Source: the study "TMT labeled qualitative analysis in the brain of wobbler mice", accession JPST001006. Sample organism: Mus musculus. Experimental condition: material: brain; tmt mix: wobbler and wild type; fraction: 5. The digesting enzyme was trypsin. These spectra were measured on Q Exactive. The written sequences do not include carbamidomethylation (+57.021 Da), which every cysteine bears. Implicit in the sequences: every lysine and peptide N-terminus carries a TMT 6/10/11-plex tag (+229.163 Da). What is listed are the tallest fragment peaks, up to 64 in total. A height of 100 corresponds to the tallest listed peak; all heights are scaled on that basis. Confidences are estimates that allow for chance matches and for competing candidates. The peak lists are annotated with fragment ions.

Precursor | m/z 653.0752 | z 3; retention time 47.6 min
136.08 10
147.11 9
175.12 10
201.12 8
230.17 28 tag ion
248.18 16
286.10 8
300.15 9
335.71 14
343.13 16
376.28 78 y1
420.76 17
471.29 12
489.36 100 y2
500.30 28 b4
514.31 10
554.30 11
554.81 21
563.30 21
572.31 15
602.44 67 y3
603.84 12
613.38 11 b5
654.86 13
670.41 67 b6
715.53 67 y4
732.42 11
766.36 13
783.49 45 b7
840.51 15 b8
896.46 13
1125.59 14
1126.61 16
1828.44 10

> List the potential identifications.
GAAALGIGTDSVILIK (very high, 99%)

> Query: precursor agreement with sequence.
The m/z calculates to 653.0748, so the error is +0.6 ppm.

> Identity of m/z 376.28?
Identity of m/z 376.28: y1 - the last residue (K), charge 1+.